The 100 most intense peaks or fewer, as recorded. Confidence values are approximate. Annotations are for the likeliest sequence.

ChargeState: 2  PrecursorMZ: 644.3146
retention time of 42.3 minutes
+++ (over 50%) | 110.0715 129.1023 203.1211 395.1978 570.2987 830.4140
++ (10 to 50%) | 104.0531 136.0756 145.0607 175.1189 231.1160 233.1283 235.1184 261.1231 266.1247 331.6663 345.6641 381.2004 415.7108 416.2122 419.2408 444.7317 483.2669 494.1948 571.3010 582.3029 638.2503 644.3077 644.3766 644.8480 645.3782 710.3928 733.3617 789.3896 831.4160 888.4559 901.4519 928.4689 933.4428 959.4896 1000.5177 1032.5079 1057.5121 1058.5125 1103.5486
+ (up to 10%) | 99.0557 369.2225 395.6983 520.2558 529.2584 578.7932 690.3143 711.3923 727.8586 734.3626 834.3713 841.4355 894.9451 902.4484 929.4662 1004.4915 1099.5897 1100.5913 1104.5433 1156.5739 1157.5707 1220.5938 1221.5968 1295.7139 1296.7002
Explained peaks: 104.0531 imm(M), 136.0756 imm(Y), 175.1189 y1+, 203.1211 a2+, 231.1160 b2+, 419.2408 y3+, 520.2558 y8-H2O++, 529.2584 y8++, 578.7932 y9++, 582.3029 y4+, 710.3928 y5+, 711.3923 y5+ iso1, 841.4355 y6+, 928.4689 y7+, 929.4662 y7+ iso1, 1057.5121 y8+, 1058.5125 y8+ iso1, 1156.5739 y9+, 1157.5707 y9+ iso1
ID: MVESMKYPFR
Est. probability: 0.99
Elemental formula: C58H90N14O15S2; Calculated monoisotopic mass: 1286.6152 Da; Mass error: -0.4 ppm; Matched intensity: 24%; Protein match: Lethal(3)malignant brain tumor-like protein 2 (L3mbtl2, P59178); Taxon: Mus musculus; Order not shown by the fragments: P8-F9

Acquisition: Taxon: Mus musculus. The sample: material: nuclear extract; extract: GFP-trap immunoprecipitate. Proteolytic enzyme: trypsin. Fragmentation by HCD; spectra measured on Q Exactive HF-X.